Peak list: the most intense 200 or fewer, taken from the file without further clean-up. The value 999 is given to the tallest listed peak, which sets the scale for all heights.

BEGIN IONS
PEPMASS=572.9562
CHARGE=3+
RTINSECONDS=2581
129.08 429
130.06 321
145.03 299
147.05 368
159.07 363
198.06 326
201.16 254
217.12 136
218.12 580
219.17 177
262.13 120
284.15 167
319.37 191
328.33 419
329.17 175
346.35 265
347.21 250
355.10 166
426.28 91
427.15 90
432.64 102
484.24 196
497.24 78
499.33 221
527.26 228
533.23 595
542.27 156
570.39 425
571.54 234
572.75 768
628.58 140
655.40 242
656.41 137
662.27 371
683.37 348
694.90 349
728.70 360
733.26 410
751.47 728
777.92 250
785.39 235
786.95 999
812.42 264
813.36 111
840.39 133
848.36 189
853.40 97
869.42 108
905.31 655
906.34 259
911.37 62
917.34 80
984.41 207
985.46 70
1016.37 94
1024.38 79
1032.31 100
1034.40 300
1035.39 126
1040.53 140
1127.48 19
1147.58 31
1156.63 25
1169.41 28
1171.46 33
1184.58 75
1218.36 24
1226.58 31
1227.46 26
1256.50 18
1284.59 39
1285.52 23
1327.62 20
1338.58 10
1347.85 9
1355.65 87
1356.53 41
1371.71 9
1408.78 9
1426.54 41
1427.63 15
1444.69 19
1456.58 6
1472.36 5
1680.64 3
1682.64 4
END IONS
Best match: GSALK(+42.01)ALEGDAEWEAK (leaning)
Observed mass: 1715.847 Da
Assignments:
| m/z | ion |
|---|---|
| 129.08 | y1-H2O+ |
| 145.03 | b2+ |
| 147.05 | y1+ |
| 159.07 | immonium W |
| 198.06 | b3-H2O+ |
| 201.16 | y2-NH3+ |
| 218.12 | y2+ |
| 426.28 | b9-H2O++ |
| 484.24 | b10-NH3++ or b10-H2O++ |
| 499.33 | b5+ |
| 533.23 | y4+ |
| 542.27 | a6+ |
| 570.39 | b6+ |
| 655.40 | a7+ |
| 662.27 | y5+ |
| 683.37 | b7+ |
| 694.90 | y12++ |
| 733.26 | y6+ |
| 751.47 | y13++ |
| 786.95 | y14++ |
| 812.42 | b8+ |
| 813.36 | b8+ M+1 |
| 848.36 | y7+ |
| 869.42 | b9+ |
| 905.31 | y8+ |
| 906.34 | y8+ M+1 |
| 984.41 | b10+ |
| 985.46 | b10+ M+1 |
| 1016.37 | y9-H2O+ |
| 1034.40 | y9+ |
| 1035.39 | y9+ M+1 |
| 1147.58 | y10+ |
| 1184.58 | b12+ |

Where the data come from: The digestion used trypsin. Instrument = Orbitrap Fusion; fragmentation = HCD. Fragment tolerance: 0.5 m/z.